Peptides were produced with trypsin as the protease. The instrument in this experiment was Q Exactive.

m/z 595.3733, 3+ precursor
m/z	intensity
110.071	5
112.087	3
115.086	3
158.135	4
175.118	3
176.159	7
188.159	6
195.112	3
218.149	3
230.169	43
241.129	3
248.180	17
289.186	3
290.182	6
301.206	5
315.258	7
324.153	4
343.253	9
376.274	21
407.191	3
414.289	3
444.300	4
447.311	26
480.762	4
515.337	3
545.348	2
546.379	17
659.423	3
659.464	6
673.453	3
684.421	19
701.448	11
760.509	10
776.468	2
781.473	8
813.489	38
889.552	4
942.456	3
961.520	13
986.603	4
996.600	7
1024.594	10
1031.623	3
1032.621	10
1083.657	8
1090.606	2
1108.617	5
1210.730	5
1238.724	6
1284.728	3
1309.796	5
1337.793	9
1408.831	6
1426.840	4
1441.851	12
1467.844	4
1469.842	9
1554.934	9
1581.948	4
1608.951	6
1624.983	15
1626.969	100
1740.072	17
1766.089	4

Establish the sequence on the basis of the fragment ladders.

The precursor ion (m/z 595.3733, charge 3+) has a neutral mass of 1783.098 Da.

The y series is read from the C-terminus and starts from water plus a proton (19.018):
y1 376.274: +357.256 = K(+229.16)
y2 447.311: +71.037 = A
y3 546.379: +99.068 = V
y4 659.464: +113.085 = L/I
y5 760.509: +101.045 = T
y6 889.552: +129.043 = E
y7 986.603: +97.051 = P
y8 1083.657: +97.054 = P
y? 1441.851: +358.194 = an unread stretch
Subtract the last y ion from the whole peptide (MH+): 342.25 = L/I with the terminal +229.16

Take a proton (1.007) as the start and read the b series from the N-terminus:
b1 343.253: +342.246 = L/I with the terminal +229.16
b2 444.300: +101.047 = T
b3 545.348: +101.048 = T
b4 701.448: +156.100 = R
b? 1024.594: +323.146 = a gap consistent with H + W
b? 1238.724: +214.130 = a gap consistent with L/I + T
b? 1337.793: +99.069 = V
b? 1408.831: +71.038 = A
Mass difference, last b ion to MH+ minus H2O: 357.26 = K(+229.16)

Match = (tmt)-ITTRPPETLVAK(tmt), mass (calc.) = 1783.097 Da. Telling L from I takes more than these masses.

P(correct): 0.99
Labelled peaks: 112.087 imm. R-NH3, 230.169 intact tag, 315.258 a1, 324.153 int. PPE, 343.253 b1, 376.274 y1, 444.300 b2, 447.311 y2, 545.348 b3, 546.379 y3, 659.464 y4, 673.453 a4, 684.421 b4-NH3, 701.448 b4, 760.509 y5, 781.473 b5-NH3, 889.552 y6, 986.603 y7, 996.600 a7, 1024.594 b7, 1083.657 y8, 1108.617 b8-NH3, 1210.730 a9, 1238.724 b9, 1309.796 a10, 1337.793 b10, 1408.831 b11, 1441.851 y11